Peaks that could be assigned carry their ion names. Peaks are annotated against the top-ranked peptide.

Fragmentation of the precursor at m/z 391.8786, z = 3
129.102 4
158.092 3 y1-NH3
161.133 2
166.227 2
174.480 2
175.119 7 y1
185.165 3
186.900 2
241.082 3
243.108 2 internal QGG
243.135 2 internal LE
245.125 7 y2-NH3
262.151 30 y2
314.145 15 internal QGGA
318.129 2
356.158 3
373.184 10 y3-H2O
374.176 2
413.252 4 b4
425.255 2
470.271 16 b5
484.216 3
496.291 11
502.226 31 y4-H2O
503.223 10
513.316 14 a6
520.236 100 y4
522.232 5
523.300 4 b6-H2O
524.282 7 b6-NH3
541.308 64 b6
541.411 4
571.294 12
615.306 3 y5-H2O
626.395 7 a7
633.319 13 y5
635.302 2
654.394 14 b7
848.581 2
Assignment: KVQGGALEESR, probability 0.99
Modifications: none
Elemental formula: C48H84N16O18
Monoisotopic mass: 1172.6149 Da
Error: -0.8 ppm
Intensity explained: 82%
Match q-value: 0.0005

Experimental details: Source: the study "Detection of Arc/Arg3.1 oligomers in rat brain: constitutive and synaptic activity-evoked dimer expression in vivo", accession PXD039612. Sample species: Rattus norvegicus. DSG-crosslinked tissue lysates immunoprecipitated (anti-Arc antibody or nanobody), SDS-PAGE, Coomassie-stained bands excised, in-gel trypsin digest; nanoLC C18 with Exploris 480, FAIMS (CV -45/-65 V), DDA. The digest was prepared with trypsin. MS instrument: Orbitrap Exploris 480 | fragmentation: HCD.